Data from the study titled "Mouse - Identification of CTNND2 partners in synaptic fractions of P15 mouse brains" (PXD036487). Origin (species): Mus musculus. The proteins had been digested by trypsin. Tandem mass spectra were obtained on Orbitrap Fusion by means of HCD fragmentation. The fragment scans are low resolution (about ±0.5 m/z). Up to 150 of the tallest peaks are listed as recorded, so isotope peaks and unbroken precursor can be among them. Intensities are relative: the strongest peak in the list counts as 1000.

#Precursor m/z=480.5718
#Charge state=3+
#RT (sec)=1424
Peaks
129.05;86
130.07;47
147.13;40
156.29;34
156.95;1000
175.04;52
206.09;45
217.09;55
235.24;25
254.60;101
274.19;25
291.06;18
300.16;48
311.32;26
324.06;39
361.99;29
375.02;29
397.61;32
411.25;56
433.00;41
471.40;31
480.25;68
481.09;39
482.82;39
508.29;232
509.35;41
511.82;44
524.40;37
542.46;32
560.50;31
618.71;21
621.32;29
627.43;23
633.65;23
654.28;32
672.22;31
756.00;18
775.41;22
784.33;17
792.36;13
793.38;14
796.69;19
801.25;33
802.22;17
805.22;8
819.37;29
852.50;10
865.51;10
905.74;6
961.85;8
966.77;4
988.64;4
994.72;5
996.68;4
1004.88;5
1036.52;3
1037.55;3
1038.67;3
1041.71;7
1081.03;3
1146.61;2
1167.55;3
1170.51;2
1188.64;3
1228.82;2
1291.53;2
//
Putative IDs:
1) SSSHGDTFLPHVR	0.99
Chemical formula: C62H94N20O20; Explained intensity: 64%; Bonds covered: 5 of 12; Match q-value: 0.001; From protein: FERM domain-containing protein 5 (Frmd5, Q6P5H6); Residues: 394-406; Organism: Mus musculus
Peak identities: 156.95 is b2-H2O or y1-H2O, 508.29 is y4, 254.60 is y4^2, 129.05 is y2-H2O^2 or y2-NH3^2, 411.25 is y3, 206.09 is y3^2, 509.35 is y4 isotope, 147.13 is a2, 801.25 is b8-H2O, 654.28 is b7-H2O, 672.22 is b7, 819.37 is b8, 621.32 is y5, 311.32 is y5^2, 274.19 is y2, 802.22 is b8-H2O isotope